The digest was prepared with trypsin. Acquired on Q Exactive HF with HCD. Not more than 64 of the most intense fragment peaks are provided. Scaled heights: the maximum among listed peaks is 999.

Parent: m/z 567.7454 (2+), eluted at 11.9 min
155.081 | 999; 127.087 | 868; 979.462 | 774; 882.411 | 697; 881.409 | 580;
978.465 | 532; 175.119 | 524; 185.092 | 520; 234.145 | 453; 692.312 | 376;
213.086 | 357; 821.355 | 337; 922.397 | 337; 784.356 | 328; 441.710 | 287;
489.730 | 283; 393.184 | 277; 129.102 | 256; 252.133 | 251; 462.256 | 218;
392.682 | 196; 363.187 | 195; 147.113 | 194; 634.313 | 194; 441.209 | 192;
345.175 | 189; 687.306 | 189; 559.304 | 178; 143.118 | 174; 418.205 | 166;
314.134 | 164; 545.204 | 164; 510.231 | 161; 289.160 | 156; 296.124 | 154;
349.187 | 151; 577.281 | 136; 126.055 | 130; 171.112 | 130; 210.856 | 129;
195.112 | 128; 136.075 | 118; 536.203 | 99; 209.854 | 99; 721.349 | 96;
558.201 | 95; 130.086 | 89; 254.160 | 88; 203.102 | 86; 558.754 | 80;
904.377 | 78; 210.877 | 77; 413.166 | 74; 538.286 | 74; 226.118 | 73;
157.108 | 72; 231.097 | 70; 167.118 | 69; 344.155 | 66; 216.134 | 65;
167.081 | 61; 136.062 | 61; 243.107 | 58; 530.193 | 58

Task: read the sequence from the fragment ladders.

Precursor neutral mass is 1133.476 Da (m/z 567.7454, charge state 2+).

y fragments, read from the C-terminus, starting with one water and one proton (19.018):
y1 147.113: +128.095 = K
y2 234.145: +87.032 = S
y3 363.187: +129.042 = E
y4 462.256: +99.069 = V
y5 577.281: +115.025 = D
y6 692.312: +115.031 = D
y7 821.355: +129.043 = E
y8 922.397: +101.042 = T
End of the y ladder to MH+: 212.09 = tentatively D + P, order unknown

b series from the N-terminal end, starting value H+ (1.007):
b2 213.086: +212.079 = tentatively D + P, order unknown
b3 314.134: +101.048 = T
b5 558.201: +244.067 = tentatively D + E, order unknown

Combined: (212.079 Da)TEDDVESK. These steps give only the mass of each gap.

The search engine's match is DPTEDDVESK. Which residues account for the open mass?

DP weighs 212.080, for the gap of 212.079.
The whole peptide comes to 1133.472 Da, against 1133.476 measured.

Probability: 0.99
Matched peaks: a2 185.092; y2 234.145; y6 692.312; b2 213.086; y7 821.355; y8 922.397; y1-H2O 129.102; y4 462.256; y3 363.187; y1 147.113; y3-H2O 345.175; b3 314.134; y9++ 510.231; b3-H2O 296.124; y5 577.281; b5 558.201; y1-NH3 130.086; y8-H2O 904.377; y2-H2O 216.134